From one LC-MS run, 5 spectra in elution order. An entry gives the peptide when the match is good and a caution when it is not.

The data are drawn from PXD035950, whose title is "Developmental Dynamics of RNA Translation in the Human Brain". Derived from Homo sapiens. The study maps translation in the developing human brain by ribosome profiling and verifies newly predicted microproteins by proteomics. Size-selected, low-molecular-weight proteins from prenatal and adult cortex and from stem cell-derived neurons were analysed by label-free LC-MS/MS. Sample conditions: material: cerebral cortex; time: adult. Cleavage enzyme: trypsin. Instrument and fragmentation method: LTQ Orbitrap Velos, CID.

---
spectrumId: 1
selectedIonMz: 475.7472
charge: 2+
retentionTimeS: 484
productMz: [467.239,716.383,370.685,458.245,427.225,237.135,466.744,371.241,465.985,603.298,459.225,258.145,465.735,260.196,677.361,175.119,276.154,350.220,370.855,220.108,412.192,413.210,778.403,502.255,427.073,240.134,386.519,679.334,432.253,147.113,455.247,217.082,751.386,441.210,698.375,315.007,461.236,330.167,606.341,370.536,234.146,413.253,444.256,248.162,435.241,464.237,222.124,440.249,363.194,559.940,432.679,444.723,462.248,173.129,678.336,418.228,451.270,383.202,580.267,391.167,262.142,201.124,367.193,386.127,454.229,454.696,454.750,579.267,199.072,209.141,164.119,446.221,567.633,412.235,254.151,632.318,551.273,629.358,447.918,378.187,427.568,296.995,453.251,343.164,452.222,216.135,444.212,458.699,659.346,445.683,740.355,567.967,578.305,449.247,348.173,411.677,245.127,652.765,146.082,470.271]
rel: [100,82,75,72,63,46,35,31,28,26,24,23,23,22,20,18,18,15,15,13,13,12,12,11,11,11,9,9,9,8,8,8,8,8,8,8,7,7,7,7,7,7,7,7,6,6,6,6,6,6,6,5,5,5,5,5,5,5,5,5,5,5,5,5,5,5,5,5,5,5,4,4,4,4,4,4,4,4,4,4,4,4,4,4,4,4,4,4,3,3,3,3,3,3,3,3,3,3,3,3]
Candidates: unassigned

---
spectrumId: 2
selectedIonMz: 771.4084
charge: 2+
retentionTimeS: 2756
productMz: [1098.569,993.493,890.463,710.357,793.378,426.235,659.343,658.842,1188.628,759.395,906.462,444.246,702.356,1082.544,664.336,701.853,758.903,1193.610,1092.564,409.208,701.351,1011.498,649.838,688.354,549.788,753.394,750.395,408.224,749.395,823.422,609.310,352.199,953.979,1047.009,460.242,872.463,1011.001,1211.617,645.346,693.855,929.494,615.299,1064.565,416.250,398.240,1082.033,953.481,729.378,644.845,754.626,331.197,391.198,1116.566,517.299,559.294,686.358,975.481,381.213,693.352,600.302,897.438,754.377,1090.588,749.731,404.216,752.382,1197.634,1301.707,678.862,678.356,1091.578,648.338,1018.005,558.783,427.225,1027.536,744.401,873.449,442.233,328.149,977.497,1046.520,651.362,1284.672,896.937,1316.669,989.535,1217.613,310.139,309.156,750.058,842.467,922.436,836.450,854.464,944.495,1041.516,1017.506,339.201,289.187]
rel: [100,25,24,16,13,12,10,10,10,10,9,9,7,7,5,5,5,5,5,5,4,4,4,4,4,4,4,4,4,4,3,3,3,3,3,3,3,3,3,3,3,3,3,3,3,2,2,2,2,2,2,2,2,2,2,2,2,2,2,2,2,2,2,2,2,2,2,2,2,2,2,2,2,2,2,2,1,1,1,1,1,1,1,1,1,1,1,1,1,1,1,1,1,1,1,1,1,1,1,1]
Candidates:
#1 GLSSVPEIAEVEPSK, probability 0.99
Fragment assignments: 331.197 y3 +PSK | 460.242 y4 +E | 688.354 y6 +EV | 759.395 y7 +A | 1098.569 y10 +PEI | 549.788 y10^2 | 1197.634 y11 +V | 1284.672 y12 +S | 686.358 y13^2 +S | 444.246 b5 | 854.464 b9 | 1211.617 b12 +EVE | 442.233 y4-H2O | 426.235 b5-H2O | 836.450 b9-H2O | 1064.565 b11-H2O | 1193.610 b12-H2O | 416.250 a5
Likely co-fragmented peptide: THLPGFVEQAEALK, charge 2, m/z 770.41; its peaks: 352.199 b3 | 1091.578 y10 | 1188.628 y11 | 1301.707 y12

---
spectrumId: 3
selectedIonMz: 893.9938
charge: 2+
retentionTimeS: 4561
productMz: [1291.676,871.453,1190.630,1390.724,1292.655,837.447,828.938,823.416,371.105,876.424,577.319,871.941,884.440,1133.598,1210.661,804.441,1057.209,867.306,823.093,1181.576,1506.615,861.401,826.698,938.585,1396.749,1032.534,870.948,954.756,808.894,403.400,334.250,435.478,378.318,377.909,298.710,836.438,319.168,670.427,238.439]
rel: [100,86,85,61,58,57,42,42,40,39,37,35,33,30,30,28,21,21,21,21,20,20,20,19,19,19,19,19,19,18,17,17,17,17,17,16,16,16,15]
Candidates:
#1 IPSVVTGTDIVQWLMK, probability 0.99
Fragment assignments: 577.319 y4 | 804.441 y6 +VQ | 1133.598 y9 +TDI | 1190.630 y10 +G | 1291.676 y11 +T | 1390.724 y12 +V | 837.447 y15^2 +PSV | 1210.661 b12 | 1396.749 b13 +W | 828.938 y15-NH3^2

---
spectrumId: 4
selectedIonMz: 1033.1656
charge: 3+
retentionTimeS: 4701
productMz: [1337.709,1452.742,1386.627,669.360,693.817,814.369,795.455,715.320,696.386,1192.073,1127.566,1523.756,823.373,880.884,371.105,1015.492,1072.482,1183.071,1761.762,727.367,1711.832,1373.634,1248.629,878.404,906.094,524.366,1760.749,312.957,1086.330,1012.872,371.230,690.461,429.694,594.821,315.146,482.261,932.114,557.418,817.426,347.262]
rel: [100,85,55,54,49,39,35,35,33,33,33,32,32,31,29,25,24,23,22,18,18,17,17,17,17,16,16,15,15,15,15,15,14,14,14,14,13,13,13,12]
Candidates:
#1 ERWENPLM[+15.9949]GWASTADPLSNMVLTFSTK, probability 0.90
Fragment assignments: 482.261 y4 | 696.386 y6 +LT | 795.455 y7 +V | 1127.566 y10 +SNM | 1337.709 y12 +PL | 669.360 y12^2 | 1452.742 y13 +D | 1523.756 y14 +A | 1711.832 y16 +ST | 1192.073 y22^2 | 715.320 b5 | 1072.482 b8 +PLM[+15.9949] | 1386.627 b11 +GWA | 693.817 b11^2 | 823.373 b14^2 +STA | 1760.749 b15 +D | 880.884 b15^2 | 1183.071 y22-H2O^2 | 814.369 b14-H2O^2 | 1373.634 b24-NH3^2 | 315.146 int(GWA) | 1761.762 b15 13C

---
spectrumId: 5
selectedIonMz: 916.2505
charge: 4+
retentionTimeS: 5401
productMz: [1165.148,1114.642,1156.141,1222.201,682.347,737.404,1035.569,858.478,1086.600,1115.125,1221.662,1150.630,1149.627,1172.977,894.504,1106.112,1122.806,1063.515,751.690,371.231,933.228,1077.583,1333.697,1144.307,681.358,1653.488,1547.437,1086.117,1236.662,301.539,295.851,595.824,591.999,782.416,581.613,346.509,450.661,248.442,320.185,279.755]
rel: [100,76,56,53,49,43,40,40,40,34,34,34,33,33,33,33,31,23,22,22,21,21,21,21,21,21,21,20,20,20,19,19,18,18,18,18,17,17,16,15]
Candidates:
#1 TLTSLNIESNFITGTGILALVEALKENDTLTEIK, probability 0.60
#2 none of these, probability 0.40
Fragment assignments: 595.824 y10^2 | 858.478 y15^2 | 1035.569 y19^2 | 1086.117 y20^2 +T | 1114.642 y21^2 +G | 1165.148 y22^2 +T | 1333.697 b12 | 371.231 y3-H2O | 1077.583 y20-NH3^2 | 1106.112 y21-NH3^2 | 1156.141 y22-H2O^2